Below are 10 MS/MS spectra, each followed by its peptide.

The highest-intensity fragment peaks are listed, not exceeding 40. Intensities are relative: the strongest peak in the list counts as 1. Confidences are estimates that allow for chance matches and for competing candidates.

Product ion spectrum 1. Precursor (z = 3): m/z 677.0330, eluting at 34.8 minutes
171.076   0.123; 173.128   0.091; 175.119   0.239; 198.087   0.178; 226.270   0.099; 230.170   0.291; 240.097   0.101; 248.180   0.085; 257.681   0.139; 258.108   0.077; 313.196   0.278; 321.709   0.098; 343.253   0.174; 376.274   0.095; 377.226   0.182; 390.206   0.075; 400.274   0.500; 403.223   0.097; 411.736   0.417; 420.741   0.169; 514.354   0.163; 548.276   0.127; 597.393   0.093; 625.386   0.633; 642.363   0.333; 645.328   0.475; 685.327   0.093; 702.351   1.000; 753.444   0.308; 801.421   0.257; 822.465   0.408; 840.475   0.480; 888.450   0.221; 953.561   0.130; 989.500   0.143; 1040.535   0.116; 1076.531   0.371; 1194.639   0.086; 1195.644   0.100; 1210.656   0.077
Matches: {"[TMT6plex]-IGPQQSISTSVGPSASQR": "very strong"}
Modifications: a TMT 6/10/11-plex tag on the N-terminus
Bond coverage: 14 of 17
Peaks accounted for:
y(1) 175.119
tag ion 230.170
b(1) 343.253
y(3) 390.206
b(2) 400.274
y(5) 548.276
a(4) 597.393
b(4) 625.386
y(6) 645.328
y(7)-NH3 685.327
y(7) 702.351
b(5) 753.444
y(8) 801.421
b(6)-H2O 822.465
b(6) 840.475
y(9) 888.450
b(7) 953.561
y(10) 989.500
y(11) 1076.531
b(10)-H2O 1210.656

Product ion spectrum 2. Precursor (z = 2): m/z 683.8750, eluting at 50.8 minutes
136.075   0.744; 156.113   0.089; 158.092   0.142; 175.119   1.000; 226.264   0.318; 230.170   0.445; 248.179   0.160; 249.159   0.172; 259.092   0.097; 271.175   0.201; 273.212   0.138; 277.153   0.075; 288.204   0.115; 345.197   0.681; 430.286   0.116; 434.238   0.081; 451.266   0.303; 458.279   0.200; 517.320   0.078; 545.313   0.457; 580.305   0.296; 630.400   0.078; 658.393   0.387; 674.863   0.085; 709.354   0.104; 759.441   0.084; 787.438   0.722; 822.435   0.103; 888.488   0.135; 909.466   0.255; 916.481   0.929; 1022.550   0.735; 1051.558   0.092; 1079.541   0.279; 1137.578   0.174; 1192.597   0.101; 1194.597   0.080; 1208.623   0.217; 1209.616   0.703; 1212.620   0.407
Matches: {"[TMT6plex]-DLSIEEYIR": "very strong"}
Modifications: a TMT 6/10/11-plex tag on the N-terminus
Bond coverage: 8 of 8
Peaks accounted for:
imm Y 136.075
y(1)-NH3 158.092
y(1) 175.119
tag ion 230.170
internal YI-CO 249.159
internal EE 259.092
y(2)-NH3 271.175
internal YI 277.153
y(2) 288.204
b(1) 345.197
a(2) 430.286
y(3)-NH3 434.238
y(3) 451.266
b(2) 458.279
a(3) 517.320
b(3) 545.313
y(4) 580.305
a(4) 630.400
b(4) 658.393
precursor-H2O²⁺ 674.863
y(5) 709.354
a(5) 759.441
b(5) 787.438
y(6) 822.435
a(6) 888.488
y(7) 909.466
b(6) 916.481
y(8) 1022.550
b(7) 1079.541

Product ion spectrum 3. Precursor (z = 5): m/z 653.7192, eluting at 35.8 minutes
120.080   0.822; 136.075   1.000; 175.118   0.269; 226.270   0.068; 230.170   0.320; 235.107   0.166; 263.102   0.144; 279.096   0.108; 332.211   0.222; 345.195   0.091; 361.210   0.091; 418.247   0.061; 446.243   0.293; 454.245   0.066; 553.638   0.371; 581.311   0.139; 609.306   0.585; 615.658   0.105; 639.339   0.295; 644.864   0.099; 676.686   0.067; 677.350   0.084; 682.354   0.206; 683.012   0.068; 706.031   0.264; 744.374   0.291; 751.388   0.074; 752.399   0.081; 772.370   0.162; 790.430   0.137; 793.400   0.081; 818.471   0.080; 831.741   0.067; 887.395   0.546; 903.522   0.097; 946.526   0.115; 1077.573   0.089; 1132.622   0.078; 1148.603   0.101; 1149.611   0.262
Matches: {"[TMT6plex]-DTYYDFDAEAADHK[TMT6plex]QEEDMK[TMT6plex]R": "very strong"}
Modifications: a TMT 6/10/11-plex tag on the N-terminus, a TMT 6/10/11-plex tag on K14 and a TMT 6/10/11-plex tag on K20
Bond coverage: 14 of 20
Peaks accounted for:
imm F 120.080
imm Y 136.075
y(1) 175.118
tag ion 230.170
internal DF-CO 235.107
internal DF 263.102
internal YD 279.096
y(3)²⁺ 332.211
b(1) 345.195
a(2) 418.247
b(2) 446.243
y(5)²⁺ 454.245
y(9)³⁺ 553.638
a(3) 581.311
b(3) 609.306
y(11)³⁺ 615.658
y(12)³⁺ 639.339
y(13)³⁺ 682.354
y(14)³⁺ 706.031
y(15)³⁺ 744.374
b(4) 772.370
y(16)³⁺ 793.400
y(17)³⁺ 831.741
b(5) 887.395

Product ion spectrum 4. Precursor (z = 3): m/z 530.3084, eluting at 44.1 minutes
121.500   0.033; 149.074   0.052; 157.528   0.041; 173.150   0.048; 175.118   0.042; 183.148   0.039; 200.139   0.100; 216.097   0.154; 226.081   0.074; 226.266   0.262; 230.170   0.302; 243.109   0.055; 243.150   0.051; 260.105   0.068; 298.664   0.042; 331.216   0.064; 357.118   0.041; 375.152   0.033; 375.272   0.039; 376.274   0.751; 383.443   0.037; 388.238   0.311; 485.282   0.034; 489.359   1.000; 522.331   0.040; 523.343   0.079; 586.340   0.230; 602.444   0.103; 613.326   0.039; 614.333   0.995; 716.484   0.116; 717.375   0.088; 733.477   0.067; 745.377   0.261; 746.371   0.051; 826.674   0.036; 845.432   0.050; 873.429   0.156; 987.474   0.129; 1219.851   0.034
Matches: {"[TMT6plex]-TGPEMQNILK[TMT6plex]": "very strong"}
Modifications: a TMT 6/10/11-plex tag on the N-terminus and a TMT 6/10/11-plex tag on K10
Bond coverage: 8 of 9
Peaks accounted for:
tag ion 230.170
internal QN 243.109
internal MQ 260.105
b(1) 331.216
y(1) 376.274
b(2) 388.238
y(2) 489.359
a(4) 586.340
y(3) 602.444
b(4) 614.333
y(4) 716.484
a(5) 717.375
b(5) 745.377
a(6) 845.432
b(6) 873.429
b(7) 987.474

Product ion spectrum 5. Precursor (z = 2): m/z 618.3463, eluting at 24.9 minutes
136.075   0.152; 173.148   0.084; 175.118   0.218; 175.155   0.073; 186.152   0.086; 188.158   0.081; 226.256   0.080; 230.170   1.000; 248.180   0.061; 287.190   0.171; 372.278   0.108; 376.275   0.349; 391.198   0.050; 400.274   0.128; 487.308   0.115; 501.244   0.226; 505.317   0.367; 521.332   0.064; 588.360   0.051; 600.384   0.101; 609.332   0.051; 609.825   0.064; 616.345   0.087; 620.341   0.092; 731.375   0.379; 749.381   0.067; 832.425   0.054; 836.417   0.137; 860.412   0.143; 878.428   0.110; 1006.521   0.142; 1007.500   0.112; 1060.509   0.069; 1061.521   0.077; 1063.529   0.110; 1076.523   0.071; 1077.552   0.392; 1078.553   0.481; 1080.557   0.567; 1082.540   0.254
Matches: {"[TMT6plex]-GLSEDEK[TMT6plex]": "very strong"}
Modifications: a TMT 6/10/11-plex tag on the N-terminus and a TMT 6/10/11-plex tag on K7
Bond coverage: 6 of 6
Peaks accounted for:
tag ion 230.170
b(1) 287.190
a(2) 372.278
y(1) 376.275
b(2) 400.274
b(3) 487.308
y(2) 505.317
b(4) 616.345
y(3) 620.341
b(5) 731.375
y(4) 749.381
a(6) 832.425
y(5) 836.417
b(6) 860.412

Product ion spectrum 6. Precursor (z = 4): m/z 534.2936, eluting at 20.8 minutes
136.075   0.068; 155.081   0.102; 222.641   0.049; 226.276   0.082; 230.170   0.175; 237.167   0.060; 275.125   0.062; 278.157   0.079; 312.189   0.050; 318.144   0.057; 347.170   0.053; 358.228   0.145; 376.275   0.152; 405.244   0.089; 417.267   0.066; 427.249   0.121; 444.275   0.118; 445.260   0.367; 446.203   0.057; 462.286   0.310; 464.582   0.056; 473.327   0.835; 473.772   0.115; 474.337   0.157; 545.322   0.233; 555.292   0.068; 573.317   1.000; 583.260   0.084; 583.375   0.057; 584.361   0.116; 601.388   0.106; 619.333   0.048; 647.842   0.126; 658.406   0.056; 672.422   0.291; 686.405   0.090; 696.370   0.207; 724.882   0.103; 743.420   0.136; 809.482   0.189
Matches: {"[TMT6plex]-AGSQLGPGYQHHAQPK[TMT6plex]": "very strong"}
Modifications: a TMT 6/10/11-plex tag on the N-terminus and a TMT 6/10/11-plex tag on K16
Bond coverage: 13 of 15
Peaks accounted for:
imm Y 136.075
internal GP 155.081
tag ion 230.170
y(2)²⁺ 237.167
internal HH 275.125
internal PGY 318.144
b(2) 358.228
y(1) 376.275
y(5)²⁺ 405.244
a(3) 417.267
b(3)-H2O 427.249
b(3) 445.260
internal PGYQ 446.203
y(10)³⁺ 464.582
y(2) 473.327
y(6)²⁺ 473.772
a(4) 545.322
b(4) 573.317
internal PGYQH 583.260
y(3)-H2O 583.375
y(3)-NH3 584.361
y(3) 601.388
y(8)²⁺ 619.333
y(9)²⁺ 647.842
a(5) 658.406
y(4) 672.422
b(5) 686.405
y(10)²⁺ 696.370
y(11)²⁺ 724.882
b(6) 743.420
y(5) 809.482

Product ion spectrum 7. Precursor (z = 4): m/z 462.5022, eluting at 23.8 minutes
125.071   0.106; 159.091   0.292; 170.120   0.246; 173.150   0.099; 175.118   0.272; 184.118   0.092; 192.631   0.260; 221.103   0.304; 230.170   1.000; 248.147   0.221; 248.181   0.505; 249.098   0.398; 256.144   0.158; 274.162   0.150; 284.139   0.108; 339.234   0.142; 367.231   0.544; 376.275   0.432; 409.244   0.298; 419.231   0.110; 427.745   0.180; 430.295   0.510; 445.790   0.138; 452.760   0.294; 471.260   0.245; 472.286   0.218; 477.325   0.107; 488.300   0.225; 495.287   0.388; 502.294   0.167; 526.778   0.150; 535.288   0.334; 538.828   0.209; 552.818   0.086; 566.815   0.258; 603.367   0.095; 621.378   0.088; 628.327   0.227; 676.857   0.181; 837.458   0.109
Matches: {"[TMT6plex]-HQPWQSPERPLSR": "very strong"}
Modifications: a TMT 6/10/11-plex tag on the N-terminus
Bond coverage: 8 of 12
Peaks accounted for:
imm W 159.091
y(1) 175.118
b(1)²⁺ 184.118
tag ion 230.170
b(2)²⁺ 248.147
a(1) 339.234
b(1) 367.231
y(7)²⁺ 427.745
y(8)²⁺ 471.260
y(4) 472.286
b(2) 495.287
y(9)-NH3²⁺ 526.778
y(9)²⁺ 535.288
y(10)²⁺ 628.327
y(11)²⁺ 676.857
y(7)-NH3 837.458

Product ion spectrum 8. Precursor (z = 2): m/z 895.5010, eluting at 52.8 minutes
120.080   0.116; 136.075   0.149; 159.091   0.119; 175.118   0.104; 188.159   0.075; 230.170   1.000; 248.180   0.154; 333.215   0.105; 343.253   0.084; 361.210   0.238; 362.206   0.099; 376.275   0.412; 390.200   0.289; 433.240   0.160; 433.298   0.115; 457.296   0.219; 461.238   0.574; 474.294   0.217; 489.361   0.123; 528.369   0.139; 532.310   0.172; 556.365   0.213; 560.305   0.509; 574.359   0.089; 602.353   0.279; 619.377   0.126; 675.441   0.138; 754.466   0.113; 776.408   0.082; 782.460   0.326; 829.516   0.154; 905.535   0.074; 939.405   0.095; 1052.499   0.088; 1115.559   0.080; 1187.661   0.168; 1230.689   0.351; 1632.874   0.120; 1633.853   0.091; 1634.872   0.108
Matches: {"[TMT6plex]-C[Carbamidomethyl]AVPVETEWLK[TMT6plex]": "very strong"}
Modifications: a TMT 6/10/11-plex tag on the N-terminus, carbamidomethylation on C1 and a TMT 6/10/11-plex tag on K11
Bond coverage: 7 of 10
Peaks accounted for:
imm W 159.091
tag ion 230.170
a(1) 362.206
y(1) 376.275
b(1) 390.200
a(2) 433.240
b(2) 461.238
y(2) 489.361
a(3) 532.310
b(3) 560.305
y(3) 675.441
y(5) 905.535
b(8) 1115.559
y(8) 1230.689

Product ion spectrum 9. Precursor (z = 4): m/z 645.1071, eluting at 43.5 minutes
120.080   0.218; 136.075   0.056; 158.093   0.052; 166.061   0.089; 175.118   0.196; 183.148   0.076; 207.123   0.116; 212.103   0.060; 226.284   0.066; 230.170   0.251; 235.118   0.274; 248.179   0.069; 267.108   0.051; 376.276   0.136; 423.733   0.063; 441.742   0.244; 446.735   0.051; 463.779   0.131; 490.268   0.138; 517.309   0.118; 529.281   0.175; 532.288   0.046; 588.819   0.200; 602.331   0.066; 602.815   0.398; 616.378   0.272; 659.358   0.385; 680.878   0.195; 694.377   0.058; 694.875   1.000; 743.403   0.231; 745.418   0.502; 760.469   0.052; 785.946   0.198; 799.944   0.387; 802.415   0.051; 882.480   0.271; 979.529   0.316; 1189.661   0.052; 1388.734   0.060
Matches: {"[TMT6plex]-TSNASRPNFLAPLPHEVTQLR": "very strong"}
Modifications: a TMT 6/10/11-plex tag on the N-terminus
Bond coverage: 13 of 20
Peaks accounted for:
imm F 120.080
y(1)-NH3 158.093
y(1) 175.118
internal PH-CO 207.123
internal PN 212.103
tag ion 230.170
internal PH 235.118
internal HE 267.108
b(6)²⁺ 423.733
y(7)²⁺ 441.742
y(8)²⁺ 490.268
y(4) 517.309
b(8)²⁺ 529.281
b(3) 532.288
b(9)²⁺ 602.815
y(5) 616.378
b(10)²⁺ 659.358
b(11)²⁺ 694.875
b(12)²⁺ 743.403
y(6) 745.418
b(13)²⁺ 799.944
y(7) 882.480
y(8) 979.529
y(10) 1189.661
b(11) 1388.734

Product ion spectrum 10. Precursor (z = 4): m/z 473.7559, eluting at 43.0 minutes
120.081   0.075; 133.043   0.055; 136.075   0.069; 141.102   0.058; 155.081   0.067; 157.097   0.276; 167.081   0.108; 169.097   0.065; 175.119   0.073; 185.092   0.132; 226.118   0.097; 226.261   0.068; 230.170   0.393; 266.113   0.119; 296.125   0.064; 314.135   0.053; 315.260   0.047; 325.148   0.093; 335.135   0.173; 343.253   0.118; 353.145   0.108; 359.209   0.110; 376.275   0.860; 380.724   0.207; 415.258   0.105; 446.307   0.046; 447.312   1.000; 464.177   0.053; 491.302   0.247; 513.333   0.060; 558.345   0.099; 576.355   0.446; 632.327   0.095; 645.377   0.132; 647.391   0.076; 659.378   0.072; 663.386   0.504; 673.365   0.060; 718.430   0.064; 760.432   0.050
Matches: {"[TMT6plex]-ELC[Carbamidomethyl]QSVMPAGVDK[TMT6plex]": "very strong"}
Modifications: a TMT 6/10/11-plex tag on the N-terminus, carbamidomethylation on C3 and a TMT 6/10/11-plex tag on K13
Bond coverage: 6 of 12
Peaks accounted for:
imm C(cam) 133.043
internal PAG 226.118
tag ion 230.170
b(1) 359.209
y(1) 376.275
y(2) 491.302
b(3) 632.327
y(4) 647.391
y(5) 718.430

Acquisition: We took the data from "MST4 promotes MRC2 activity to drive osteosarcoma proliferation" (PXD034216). Source organism: Homo sapiens. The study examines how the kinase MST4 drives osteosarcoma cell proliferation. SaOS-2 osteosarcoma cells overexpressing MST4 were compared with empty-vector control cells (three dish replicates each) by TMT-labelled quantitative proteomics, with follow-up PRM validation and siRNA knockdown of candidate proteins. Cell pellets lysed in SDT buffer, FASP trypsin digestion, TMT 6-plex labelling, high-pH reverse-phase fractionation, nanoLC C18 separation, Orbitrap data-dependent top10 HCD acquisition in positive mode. Recorded for this sample: strain: SaOS-2; material: osteosarcoma cells; tmt mix: MST4 overexpression and empty vector control, three replicates each. Cleavage enzyme: trypsin. Peptides were fragmented with HCD and the spectra were recorded on Orbitrap Fusion.